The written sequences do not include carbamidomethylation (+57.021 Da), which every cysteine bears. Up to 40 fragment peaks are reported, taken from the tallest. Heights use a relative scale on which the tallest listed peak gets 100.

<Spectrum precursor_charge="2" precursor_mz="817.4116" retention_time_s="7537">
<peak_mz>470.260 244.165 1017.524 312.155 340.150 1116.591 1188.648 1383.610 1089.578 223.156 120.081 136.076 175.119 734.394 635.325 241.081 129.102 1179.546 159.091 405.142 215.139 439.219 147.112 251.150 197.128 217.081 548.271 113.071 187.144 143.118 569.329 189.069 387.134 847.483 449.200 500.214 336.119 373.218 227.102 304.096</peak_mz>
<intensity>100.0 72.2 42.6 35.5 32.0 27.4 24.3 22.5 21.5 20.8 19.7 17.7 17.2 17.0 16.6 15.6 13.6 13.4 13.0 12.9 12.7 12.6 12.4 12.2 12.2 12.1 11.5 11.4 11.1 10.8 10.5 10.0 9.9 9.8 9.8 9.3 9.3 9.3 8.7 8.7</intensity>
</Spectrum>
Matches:
  GMN(deam)TLVGYDLVPEPK (very strong, 99%)
PTMs: deamidation on N3
Monoisotopic mass: 1632.8069 Da
Precursor mass error: +1.1 ppm
Share of listed intensity explained: 55%
Organism: Mus musculus
Precursor neutral mass: 1632.809 Da
Peak assignments: 129.102 = y1-H2O | 136.076 = imm(Y) | 147.112 = y1 | 187.144 = internal TL-CO | 189.069 = b2 | 197.128 = internal VP | 215.139 = internal TL | 217.081 = internal N(deam)T | 227.102 = internal PE | 244.165 = y2 | 304.096 = b3 | 336.119 = internal GYD | 387.134 = b4-H2O | 405.142 = b4 | 449.200 = internal GYDL | 470.260 = y4 | 500.214 = b5-H2O | 569.329 = y5 | 1017.524 = y9 | 1116.591 = y10

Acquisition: The sample under study is from Mus musculus. The sample: genotype: wild type. The protease used was trypsin. The instrument in this experiment was Q Exactive Plus; ions were fragmented by HCD.